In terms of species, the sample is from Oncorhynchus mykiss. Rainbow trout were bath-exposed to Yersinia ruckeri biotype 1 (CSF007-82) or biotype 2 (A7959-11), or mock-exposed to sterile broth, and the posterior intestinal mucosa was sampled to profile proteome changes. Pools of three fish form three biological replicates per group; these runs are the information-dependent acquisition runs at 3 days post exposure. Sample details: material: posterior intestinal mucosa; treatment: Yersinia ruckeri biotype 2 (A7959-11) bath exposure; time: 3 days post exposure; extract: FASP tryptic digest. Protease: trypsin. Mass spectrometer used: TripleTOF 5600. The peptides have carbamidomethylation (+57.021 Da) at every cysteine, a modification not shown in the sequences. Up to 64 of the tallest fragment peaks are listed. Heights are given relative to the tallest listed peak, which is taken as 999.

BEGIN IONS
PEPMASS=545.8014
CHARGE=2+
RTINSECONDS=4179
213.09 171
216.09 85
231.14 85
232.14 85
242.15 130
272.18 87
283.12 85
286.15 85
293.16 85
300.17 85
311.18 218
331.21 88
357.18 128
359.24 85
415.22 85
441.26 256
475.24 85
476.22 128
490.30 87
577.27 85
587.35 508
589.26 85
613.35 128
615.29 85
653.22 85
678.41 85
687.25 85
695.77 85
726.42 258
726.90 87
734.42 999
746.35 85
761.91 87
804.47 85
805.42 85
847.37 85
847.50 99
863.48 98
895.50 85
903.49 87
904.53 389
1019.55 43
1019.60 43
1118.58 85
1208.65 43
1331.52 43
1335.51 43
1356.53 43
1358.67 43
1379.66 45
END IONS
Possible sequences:
* ADGLFPMVLK | confident, 99%
Molecular formula: C51H83N11O13S
Monoisotopic mass: 1089.5893 Da
Cleavages seen: 6 of 9
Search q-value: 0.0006
Marked peaks:
  216.09 a3+
  490.30 y4+
  587.35 y5+
  734.42 y6+
  847.50 y7+
  904.53 y8+
  1019.55 y9+